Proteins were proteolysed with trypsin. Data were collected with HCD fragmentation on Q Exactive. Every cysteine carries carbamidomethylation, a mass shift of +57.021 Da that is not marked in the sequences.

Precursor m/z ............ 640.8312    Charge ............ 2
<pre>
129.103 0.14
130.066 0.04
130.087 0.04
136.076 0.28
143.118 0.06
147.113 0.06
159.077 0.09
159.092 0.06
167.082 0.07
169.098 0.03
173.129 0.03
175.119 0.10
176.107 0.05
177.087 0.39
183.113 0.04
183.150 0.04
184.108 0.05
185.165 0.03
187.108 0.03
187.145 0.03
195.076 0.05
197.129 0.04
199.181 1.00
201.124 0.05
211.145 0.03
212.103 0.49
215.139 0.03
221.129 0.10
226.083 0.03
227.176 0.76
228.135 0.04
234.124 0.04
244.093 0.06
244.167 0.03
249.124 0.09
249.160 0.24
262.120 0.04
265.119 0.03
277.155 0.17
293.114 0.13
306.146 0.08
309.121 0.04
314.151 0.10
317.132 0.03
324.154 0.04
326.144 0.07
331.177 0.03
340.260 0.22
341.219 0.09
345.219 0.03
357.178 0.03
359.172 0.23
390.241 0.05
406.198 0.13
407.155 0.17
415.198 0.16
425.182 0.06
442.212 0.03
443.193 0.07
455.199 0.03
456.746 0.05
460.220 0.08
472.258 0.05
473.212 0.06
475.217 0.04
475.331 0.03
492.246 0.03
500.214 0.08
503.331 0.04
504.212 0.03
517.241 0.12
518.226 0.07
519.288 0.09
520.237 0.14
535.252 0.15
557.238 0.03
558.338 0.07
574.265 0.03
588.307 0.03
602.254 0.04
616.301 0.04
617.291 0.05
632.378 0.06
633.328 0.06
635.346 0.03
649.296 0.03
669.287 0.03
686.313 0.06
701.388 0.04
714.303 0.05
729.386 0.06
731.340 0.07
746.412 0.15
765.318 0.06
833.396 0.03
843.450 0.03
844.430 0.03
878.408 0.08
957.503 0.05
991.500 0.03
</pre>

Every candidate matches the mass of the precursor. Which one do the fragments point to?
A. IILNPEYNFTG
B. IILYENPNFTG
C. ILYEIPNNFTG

B (IILYENPNFTG).

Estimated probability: 0.99
Assignments:
y2 177.087
y3 324.154
y5 535.252
y6 649.296
b2 227.176
b3 340.260
b4 503.331
b5 632.378
b6 746.412
b7 843.450
b8 957.503
y2-H2O 159.077
y3-H2O 306.146
y5-H2O 517.241
y5-NH3 518.226
b6-NH3 729.386
a2 199.181
a4 475.331
int NPN 326.144
int PNF 359.172
int ILY 390.241
int LYE 406.198
int YEN 407.155
int PNFT 460.220
int NPNF 473.212
int YENP 504.212
int LYEN 520.237
Y immonium 136.076